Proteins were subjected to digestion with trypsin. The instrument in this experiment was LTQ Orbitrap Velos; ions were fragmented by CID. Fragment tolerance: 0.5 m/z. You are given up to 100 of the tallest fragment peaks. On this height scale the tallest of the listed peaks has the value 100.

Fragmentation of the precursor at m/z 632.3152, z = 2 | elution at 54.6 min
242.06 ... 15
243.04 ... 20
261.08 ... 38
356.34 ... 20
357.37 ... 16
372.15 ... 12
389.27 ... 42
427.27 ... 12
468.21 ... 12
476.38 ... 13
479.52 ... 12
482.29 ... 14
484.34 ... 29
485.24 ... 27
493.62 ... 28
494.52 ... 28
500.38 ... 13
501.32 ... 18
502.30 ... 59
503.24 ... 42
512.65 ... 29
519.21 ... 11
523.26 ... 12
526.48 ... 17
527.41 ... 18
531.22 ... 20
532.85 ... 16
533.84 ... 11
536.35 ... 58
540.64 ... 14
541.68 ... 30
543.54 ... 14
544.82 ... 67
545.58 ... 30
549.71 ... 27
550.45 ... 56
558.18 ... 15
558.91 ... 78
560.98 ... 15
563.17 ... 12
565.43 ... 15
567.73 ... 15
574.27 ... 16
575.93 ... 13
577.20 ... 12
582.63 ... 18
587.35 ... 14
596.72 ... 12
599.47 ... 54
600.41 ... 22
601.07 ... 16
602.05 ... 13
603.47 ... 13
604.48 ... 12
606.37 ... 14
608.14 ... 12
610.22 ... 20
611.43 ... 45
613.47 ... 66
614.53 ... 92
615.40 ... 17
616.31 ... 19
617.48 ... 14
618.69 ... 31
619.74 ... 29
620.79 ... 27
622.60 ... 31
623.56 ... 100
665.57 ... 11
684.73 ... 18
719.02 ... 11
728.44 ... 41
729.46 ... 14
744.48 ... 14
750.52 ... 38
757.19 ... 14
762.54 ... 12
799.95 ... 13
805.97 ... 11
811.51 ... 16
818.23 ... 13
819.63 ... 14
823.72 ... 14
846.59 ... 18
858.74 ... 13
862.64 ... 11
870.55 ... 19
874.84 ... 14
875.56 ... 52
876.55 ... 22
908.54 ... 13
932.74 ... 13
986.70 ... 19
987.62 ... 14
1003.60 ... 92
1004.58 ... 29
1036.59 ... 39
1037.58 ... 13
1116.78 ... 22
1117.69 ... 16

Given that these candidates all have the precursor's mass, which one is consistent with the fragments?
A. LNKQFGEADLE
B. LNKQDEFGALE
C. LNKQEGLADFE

Option B, LNKQDEFGALE. Number of matched b and y ions: 11 for A, 18 for B and 11 for C.

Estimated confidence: firm
Matched peaks: y2+ = 261.08 | y4+ = 389.27 | y5+ = 536.35 | y8+ = 908.54 | y9+ = 1036.59 | b3+ = 356.34 | b4+ = 484.34 | b5+ = 599.47 | b6+ = 728.44 | b7+ = 875.56 | b9+ = 1003.60 | b9++ = 502.30 | b10++ = 558.91 | prec-H2O++ = 623.56 | b5+ isotope = 600.41 | b6+ isotope = 729.46 | b7+ isotope = 876.55 | b9+ isotope = 1004.58 | y9+ isotope = 1037.58